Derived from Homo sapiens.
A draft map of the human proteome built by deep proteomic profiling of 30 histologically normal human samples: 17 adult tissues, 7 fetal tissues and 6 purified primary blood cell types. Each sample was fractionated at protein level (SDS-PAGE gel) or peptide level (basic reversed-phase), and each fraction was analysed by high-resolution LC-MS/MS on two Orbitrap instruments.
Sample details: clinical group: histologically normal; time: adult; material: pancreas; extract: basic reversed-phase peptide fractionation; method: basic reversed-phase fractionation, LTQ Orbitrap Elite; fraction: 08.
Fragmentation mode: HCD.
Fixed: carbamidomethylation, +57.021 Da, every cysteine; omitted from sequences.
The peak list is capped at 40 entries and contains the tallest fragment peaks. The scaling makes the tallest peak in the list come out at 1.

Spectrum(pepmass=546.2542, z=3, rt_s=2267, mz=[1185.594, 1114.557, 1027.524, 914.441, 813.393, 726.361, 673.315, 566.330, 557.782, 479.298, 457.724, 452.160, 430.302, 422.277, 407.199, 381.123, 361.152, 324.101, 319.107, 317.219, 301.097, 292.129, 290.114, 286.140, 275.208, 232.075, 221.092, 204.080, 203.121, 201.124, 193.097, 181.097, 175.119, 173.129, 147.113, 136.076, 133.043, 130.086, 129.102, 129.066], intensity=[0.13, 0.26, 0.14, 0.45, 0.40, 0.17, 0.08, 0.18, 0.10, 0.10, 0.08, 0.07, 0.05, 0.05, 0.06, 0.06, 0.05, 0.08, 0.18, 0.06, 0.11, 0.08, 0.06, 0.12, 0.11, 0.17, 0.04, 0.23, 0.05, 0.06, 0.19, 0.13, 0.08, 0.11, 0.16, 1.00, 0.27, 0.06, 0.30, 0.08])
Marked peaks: 136.076 -> imm. Y, 914.441 -> y8, 813.393 -> y7, 129.102 -> y1-H2O, 133.043 -> imm. C(cam), 1114.557 -> y10, 204.080 -> internal CA-CO, 193.097 -> internal GY-CO, 319.107 -> internal CAS, 566.330 -> y5, 232.075 -> internal CA, 726.361 -> y6, 147.113 -> y1, 1027.524 -> y9, 1185.594 -> y11, 301.097 -> internal CAS-H2O, 275.208 -> y2, 173.129 -> internal SL-CO, 557.782 -> y10²⁺, 479.298 -> y4, 673.315 -> y12²⁺, 324.101 -> internal YC, 129.066 -> b2, 457.724 -> y8²⁺, 292.129 -> b3, 452.160 -> b4, 201.124 -> internal SL, 407.199 -> y7²⁺, 130.086 -> y1-NH3, 381.123 -> internal GYC, 422.277 -> y3, 221.092 -> internal GY
Candidates, best first:
1. AGYCASLTSCSGFKK, probability 0.99
Modifications: only the fixed ones | Formula: C69H109N19O23S2 | Theoretical neutral mass: 1635.7385 Da | Backbone bonds with an ion: 13 of 14 | Source protein: Lithostathine-1-beta (REG1B, P48304) | Location: 134-148 | Measured neutral mass: 1635.741 Da